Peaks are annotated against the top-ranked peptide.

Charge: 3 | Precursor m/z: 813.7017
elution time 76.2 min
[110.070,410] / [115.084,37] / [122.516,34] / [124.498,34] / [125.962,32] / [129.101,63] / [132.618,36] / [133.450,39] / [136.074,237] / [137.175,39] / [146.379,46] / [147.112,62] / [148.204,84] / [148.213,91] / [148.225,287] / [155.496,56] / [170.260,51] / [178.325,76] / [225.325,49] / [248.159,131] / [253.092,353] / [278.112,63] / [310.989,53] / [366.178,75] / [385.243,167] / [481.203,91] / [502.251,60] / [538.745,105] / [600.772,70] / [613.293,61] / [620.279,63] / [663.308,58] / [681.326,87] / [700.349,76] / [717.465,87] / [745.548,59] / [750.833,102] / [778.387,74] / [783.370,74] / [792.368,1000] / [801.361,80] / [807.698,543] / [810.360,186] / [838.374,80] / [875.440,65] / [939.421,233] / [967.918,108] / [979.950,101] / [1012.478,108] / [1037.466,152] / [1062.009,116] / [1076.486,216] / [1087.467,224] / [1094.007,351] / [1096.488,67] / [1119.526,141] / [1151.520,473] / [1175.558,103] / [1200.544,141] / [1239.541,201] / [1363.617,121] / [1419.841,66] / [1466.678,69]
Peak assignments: {"y1": 147.112, "y2": 248.159, "y6": 838.374, "y7": 939.421, "y8": 1076.486, "y8++": 538.745, "y9": 1239.541, "y9++": 620.279, "y11": 1466.678, "y15++": 979.950, "y16++": 1037.466, "y17++": 1094.007, "y18++": 1151.520, "b2": 253.092, "b3": 366.178, "b4": 481.203, "b6": 681.326, "b7": 810.360, "b9": 1087.467, "b10": 1200.544, "b10++": 600.772, "b11": 1363.617, "b12++": 750.833, "b13++": 801.361, "b15++": 967.918, "b17++": 1096.488, "y1-H2O": 129.101, "y8-CH4SO": 1012.478, "y17-CH4SO++": 1062.009, "y18-CH4SO++": 1119.526, "b6-H2O": 663.308, "b13-H2O++": 792.368, "parent-H2O+++": 807.698, "internal YN": 278.112, "H immonium": 110.070, "Y immonium": 136.074}
Leading candidate: HDLDSLEYNIYHTWM[+15.9949]QETK (confident)
Modified residues: oxidation on M15
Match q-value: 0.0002
Precursor neutral mass: 2438.083 Da

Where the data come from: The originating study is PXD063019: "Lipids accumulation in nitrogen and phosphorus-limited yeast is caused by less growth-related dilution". Species listed for the study: Yarrowia lipolytica and Rhodotorula toruloides. Experimental condition: strain: IFO0880; material: cells; method: label-free data-dependent acquisition, Orbitrap Fusion Lumos. The sample was digested using trypsin. The data were collected using HCD fragmentation.